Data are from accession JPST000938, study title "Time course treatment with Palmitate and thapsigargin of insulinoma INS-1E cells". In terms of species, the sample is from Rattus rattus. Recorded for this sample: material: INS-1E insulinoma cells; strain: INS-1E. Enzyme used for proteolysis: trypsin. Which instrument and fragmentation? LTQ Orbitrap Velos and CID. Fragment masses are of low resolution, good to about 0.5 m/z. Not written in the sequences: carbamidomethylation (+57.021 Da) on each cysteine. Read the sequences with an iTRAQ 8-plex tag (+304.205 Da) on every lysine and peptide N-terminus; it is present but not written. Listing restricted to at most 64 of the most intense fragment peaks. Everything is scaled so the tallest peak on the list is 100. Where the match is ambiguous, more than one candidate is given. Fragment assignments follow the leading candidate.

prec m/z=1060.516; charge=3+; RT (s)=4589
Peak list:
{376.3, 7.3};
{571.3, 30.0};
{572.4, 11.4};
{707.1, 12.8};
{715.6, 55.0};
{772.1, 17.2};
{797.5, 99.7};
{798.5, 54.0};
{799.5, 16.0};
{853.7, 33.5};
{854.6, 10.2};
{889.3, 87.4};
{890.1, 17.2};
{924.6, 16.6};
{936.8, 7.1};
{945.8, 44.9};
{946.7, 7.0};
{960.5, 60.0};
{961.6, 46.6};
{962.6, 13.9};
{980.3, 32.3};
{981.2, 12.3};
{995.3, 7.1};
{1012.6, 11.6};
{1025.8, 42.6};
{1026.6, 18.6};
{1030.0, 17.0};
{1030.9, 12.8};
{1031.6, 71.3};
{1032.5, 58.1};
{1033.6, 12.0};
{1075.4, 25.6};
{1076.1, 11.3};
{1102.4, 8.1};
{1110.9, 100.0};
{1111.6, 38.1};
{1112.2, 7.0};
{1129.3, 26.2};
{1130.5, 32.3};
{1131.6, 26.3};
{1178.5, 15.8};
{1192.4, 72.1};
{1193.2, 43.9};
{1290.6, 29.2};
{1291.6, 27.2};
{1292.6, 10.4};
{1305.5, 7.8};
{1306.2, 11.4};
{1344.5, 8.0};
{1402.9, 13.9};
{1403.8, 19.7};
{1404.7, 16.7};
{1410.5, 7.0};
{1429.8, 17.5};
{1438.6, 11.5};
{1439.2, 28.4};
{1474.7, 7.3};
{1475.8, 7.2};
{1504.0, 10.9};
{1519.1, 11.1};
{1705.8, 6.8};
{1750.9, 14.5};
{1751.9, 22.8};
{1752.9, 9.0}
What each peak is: y5 = 571.3, y7 = 797.5, y8 = 960.5, y9 = 1031.6, y10 = 1130.5, y11 = 1290.6, y12 = 1403.8, y13 = 1474.7, y15 = 1750.9, y23(2+) = 1402.9, b1 = 376.3, b5 = 924.6, b9 = 1429.8, b9(2+) = 715.6, b10(2+) = 772.1, b11 = 1705.8, b11(2+) = 853.7, b12(2+) = 889.3, b13(2+) = 945.8, b14(2+) = 1025.8, b15(2+) = 1075.4, b16(2+) = 1110.9, b17(2+) = 1192.4, b19(2+) = 1305.5, b21(2+) = 1410.5, b22(2+) = 1438.6, b13-18(2+) = 936.8, y5 isotope = 572.4, y7 isotope = 798.5, y8 isotope = 961.6, y9 isotope = 1032.5, y10 isotope = 1131.6, y11 isotope = 1291.6, y12 isotope = 1404.7, y13 isotope = 1475.8
Peptide: ATW(+31.99)NDRFSDIYALCVAYPEPLGER (confidence 0.80) or other (confidence 0.20)
Measured neutral mass: 3178.526 Da